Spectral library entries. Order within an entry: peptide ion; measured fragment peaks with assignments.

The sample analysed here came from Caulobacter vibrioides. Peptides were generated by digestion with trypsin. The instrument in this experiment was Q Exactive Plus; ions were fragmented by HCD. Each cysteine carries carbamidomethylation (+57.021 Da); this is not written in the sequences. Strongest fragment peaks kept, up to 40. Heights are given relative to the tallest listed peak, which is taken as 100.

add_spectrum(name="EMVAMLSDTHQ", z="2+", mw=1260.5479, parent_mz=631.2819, mzs=np.array([102.056,104.053,110.072,129.102,143.118,147.076,167.081,171.113,173.092,175.090,185.092,203.085,203.121,215.085,217.137,233.095,239.114,243.080,261.090,268.165,284.135,302.153,314.153,342.148,360.159,385.183,413.184,431.197,441.172,500.209,526.263,554.257,587.241,700.325,756.332,831.366,847.495,902.402,975.553,1001.470]), intensities=np.array([10.3,16.6,22.6,6.7,7.9,9.6,20.5,9.9,7.4,9.4,47.8,10.2,7.2,7.9,6.8,93.0,23.0,16.6,100.0,6.8,63.3,9.7,18.9,60.9,20.7,41.2,49.3,9.9,11.1,13.6,8.9,9.1,52.6,54.3,8.5,43.3,8.3,52.5,7.1,20.1]), ion=["a1","M immonium","H immonium","","int. VA-CO","y1","","int. VA","","int. AM-CO","","int. AM","","","","a2","int. TH","b2-H2O","b2","","y2","int. MVA","","b3-H2O","b3","y3","b4-H2O","b4","int. SDTH","y4","","","y5","y6","","y7","","y8","","y9"])
Posterior probability: 0.99

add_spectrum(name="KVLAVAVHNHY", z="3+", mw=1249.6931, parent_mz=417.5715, mzs=np.array([110.072,119.049,120.081,129.102,136.076,143.118,147.044,147.113,157.133,165.055,171.113,175.119,182.081,183.149,185.129,185.165,201.123,211.144,213.160,230.077,233.092,252.109,272.135,284.197,285.626,319.140,346.973,370.676,373.181,420.211,433.182,489.269,511.361,553.216,570.240,582.398,669.309,740.345,745.361,910.450]), intensities=np.array([35.0,8.1,7.7,70.7,100.0,13.0,8.3,6.5,18.6,7.7,9.3,8.0,11.5,17.1,20.7,21.7,11.1,3.9,11.3,7.2,4.2,14.9,12.0,16.7,6.9,10.3,11.5,4.7,4.7,4.6,9.5,14.0,4.5,4.7,13.6,3.8,8.7,17.8,12.4,7.7]), ion=["H immonium","","","","Y immonium","int. AV-CO","","","int. LA-CO","","int. AV","","y1","","int. LA","int. VL-CO","","b2-NH3","int. VL","","","int. HN","","int. VLA","y4 2+","y2","","y6 2+","","y7 2+","y3","","b5","y4-NH3","y4","b6","y5","y6","","y8"])
Posterior probability: 0.99